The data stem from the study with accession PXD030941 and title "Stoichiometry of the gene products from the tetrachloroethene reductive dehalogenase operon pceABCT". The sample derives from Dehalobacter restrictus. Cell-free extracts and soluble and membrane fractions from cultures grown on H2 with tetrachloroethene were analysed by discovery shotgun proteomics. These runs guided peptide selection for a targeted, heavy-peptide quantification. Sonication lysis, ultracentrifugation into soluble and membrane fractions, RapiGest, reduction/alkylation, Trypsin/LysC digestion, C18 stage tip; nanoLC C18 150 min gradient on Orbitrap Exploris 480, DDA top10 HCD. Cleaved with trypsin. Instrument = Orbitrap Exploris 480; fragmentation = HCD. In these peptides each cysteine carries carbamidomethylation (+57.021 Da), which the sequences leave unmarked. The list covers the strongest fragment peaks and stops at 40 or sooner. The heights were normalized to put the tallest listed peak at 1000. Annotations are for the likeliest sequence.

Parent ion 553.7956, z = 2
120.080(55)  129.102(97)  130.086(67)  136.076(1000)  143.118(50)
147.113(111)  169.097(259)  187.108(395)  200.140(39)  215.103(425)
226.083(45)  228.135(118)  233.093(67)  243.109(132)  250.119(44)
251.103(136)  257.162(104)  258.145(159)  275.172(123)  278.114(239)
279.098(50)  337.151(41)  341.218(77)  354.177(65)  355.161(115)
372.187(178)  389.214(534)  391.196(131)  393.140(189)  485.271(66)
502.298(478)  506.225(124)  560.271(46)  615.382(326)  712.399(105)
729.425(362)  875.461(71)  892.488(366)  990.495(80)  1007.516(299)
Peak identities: {"y1": 147.113, "y2": 275.172, "y3": 389.214, "y4": 502.298, "y5": 615.382, "y6": 729.425, "y7": 892.488, "y8": 1007.516, "b2": 215.103, "y1-H2O": 129.102, "y1-NH3": 130.086, "y2-H2O": 257.162, "y2-NH3": 258.145, "y3-NH3": 372.187, "y4-NH3": 485.271, "y6-NH3": 712.399, "y7-NH3": 875.461, "y8-NH3": 990.495, "a2": 187.108, "NL-CO internal": 200.140, "NL internal": 228.135, "NQ internal": 243.109, "YN-CO internal": 250.119, "DY-CO internal": 251.103, "YN internal": 278.114, "DY internal": 279.098, "NLL internal": 341.218, "YNL internal": 391.196, "DYN internal": 393.140, "DYNL internal": 506.225, "imm Y": 136.076}
Peptide: VDYNLLNQK [firm, 99%]
PTMs: none | Calculated mass: 1105.5768 Da | Error: -0.1 ppm | Share of listed intensity explained: 90% | Bond coverage: 8 of 8 | Protein match: Formate--tetrahydrofolate ligase (fhs, A0A857DEV4) | Precursor neutral mass: 1105.577 Da